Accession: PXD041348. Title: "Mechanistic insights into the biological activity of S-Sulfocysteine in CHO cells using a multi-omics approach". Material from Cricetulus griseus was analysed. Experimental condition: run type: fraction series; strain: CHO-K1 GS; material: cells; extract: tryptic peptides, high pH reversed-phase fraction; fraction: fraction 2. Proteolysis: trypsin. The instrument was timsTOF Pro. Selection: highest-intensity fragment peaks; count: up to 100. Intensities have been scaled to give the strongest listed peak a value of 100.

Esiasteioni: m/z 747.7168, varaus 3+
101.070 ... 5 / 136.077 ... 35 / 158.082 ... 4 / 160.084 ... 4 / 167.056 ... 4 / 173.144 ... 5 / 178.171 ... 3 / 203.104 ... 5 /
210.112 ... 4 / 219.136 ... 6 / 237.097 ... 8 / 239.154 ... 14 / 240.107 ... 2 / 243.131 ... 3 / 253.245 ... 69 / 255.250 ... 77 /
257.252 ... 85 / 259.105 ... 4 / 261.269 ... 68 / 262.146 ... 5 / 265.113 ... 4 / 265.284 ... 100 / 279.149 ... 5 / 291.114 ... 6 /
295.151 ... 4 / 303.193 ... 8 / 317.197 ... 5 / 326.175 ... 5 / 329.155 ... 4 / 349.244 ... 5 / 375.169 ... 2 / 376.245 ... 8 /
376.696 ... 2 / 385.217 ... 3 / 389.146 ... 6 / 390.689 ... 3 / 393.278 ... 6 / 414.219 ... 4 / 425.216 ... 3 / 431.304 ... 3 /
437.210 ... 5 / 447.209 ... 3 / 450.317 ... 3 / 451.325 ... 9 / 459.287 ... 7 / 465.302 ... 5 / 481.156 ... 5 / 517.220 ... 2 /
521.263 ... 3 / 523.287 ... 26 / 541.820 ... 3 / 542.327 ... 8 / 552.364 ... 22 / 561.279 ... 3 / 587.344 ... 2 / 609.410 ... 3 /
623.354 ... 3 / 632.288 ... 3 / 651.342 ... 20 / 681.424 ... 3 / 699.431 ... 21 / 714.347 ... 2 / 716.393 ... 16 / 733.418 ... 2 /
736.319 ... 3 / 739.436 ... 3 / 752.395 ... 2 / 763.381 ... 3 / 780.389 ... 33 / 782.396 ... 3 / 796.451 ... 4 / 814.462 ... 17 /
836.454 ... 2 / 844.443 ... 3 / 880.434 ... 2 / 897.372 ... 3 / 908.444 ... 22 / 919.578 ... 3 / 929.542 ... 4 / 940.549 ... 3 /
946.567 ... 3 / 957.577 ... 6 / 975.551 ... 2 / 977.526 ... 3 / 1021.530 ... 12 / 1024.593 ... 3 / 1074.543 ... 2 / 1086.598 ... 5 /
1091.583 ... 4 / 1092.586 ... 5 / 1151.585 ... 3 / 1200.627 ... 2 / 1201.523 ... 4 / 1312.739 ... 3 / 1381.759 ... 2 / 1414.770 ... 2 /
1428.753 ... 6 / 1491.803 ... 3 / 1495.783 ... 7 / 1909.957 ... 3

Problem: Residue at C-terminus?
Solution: Lysine [K].

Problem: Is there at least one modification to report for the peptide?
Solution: Yes (a TMTpro tag on the N-terminus, oxidation on M2 and a TMTpro tag on K13).

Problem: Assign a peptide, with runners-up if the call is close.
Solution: [+304.2071]-AM[+15.9949]QEQLENYDFTK[+304.2071]
Assignment confidence: confident

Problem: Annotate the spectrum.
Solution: {"Q immonium": 101.07, "Y immonium": 136.08, "b1+": 376.25, "y1+": 451.33, "b2-CH4SO+": 459.29, "b2+": 523.29, "y2+": 552.36, "b3-CH4SO+": 587.34, "a3+": 623.35, "b3+": 651.34, "y3-H2O+": 681.42, "y3+": 699.43, "b4-CH4SO+": 716.39, "a4+": 752.40, "b4+": 780.39, "y4-H2O+": 796.45, "y4+": 814.46, "b5-CH4SO+": 844.44, "b5+": 908.44, "y5+": 977.53, "b6+": 1021.53, "y6-NH3+": 1074.54, "y6+": 1091.58, "y6+ M+1": 1092.59}

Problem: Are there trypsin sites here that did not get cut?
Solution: No.

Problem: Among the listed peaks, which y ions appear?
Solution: y1, y2, y3, y4, y5 and y6.

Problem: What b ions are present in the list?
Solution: b1, b2, b3, b4, b5 and b6.

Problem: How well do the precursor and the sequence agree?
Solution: The deviation from the calculated m/z of 747.7166 is +0.2 ppm.